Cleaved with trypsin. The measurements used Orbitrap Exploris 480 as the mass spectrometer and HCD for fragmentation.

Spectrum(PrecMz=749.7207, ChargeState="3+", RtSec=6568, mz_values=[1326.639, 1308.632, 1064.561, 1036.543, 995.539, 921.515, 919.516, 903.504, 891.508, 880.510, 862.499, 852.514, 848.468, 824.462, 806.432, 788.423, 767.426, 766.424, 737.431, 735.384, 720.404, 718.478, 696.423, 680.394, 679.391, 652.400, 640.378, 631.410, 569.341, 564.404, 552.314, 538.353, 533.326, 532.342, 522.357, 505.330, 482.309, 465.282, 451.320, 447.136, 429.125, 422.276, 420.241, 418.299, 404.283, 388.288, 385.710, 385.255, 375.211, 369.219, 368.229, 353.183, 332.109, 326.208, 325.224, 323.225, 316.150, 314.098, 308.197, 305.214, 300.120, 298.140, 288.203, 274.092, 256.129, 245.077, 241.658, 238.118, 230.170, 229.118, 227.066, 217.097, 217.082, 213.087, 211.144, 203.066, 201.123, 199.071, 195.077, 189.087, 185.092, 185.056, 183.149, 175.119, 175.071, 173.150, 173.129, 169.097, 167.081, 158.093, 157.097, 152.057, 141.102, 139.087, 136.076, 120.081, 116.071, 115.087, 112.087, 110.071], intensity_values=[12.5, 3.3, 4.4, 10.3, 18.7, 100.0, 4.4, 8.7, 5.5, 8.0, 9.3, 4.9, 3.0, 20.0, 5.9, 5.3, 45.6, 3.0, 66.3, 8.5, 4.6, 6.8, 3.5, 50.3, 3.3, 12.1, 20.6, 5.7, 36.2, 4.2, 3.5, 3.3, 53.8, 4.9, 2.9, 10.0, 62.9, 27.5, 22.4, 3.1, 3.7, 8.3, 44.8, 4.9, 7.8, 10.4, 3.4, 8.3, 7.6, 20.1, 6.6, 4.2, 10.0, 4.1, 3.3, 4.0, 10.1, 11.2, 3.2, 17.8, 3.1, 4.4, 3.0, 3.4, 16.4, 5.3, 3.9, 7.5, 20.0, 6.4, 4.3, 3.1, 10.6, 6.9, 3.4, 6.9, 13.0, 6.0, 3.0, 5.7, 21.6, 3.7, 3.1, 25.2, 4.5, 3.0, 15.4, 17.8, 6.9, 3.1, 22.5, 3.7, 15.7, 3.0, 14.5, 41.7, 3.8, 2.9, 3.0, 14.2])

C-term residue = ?
The residue is arginine (R).

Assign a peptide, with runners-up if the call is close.
(tmtpro)-DLFSLDSEDPSPASPPLR 0.99

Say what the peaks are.
y9 921.515; y7 737.431; y4 482.309; b2 533.326; b3 680.394; b4 767.426; b1 420.241; Imm-F 120.081; y5 569.341; y4-NH3 465.282; y1 175.119; int. PS-CO 157.097; int. PS 185.092; y6 640.378; y7²⁺ 369.219; y8 824.462; b6 995.539; whole tag 305.214; int. PA 169.097; int. SPA 256.129; int. PA-CO 141.102; int. SL-CO 173.129; int. SL 201.123; b9 1326.639; a3 652.400; int. DSE-H2O 314.098; int. SE 217.082; y10 1036.543; int. SLD 316.150; int. DSE 332.109; a2 505.330; b5-H2O 862.499; y9-H2O 903.504; y3 385.255; b5 880.510; int. SPA-H2O 238.118; int. DP 213.087; int. DS 203.066; int. PS-H2O 167.081; y3-NH3 368.229; int. LD 229.118; int. SE-H2O 199.071; int. SE-CO 189.087; int. ED 245.077; a5 852.514; y7-NH3 720.404; int. DS-CO 175.071; b7-H2O 1064.561; int. SLD-H2O 298.140; int. ED-H2O 227.066; int. PSPA 353.183; y4²⁺ 241.658; int. DS-H2O 185.056; y5-NH3 552.314; int. PL 211.144; b9-H2O 1308.632; int. PPL 308.197; int. DSED 447.136; int. PL-CO 183.149; int. DPS 300.120; y1-NH3 158.093; y2 288.203; Imm-R-NH3 112.087

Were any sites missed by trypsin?
No missed cleavages.

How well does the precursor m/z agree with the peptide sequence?
Using the theoretical m/z of 749.7203, one obtains an error of +0.5 ppm.

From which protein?
PAXIP1-associated glutamate-rich protein 1 (PAGR1, Q9BTK6), residues 224 to 241.

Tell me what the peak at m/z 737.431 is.
Peak at m/z 737.431, assigned y7: the last 7 residues (PASPPLR), charge 1+.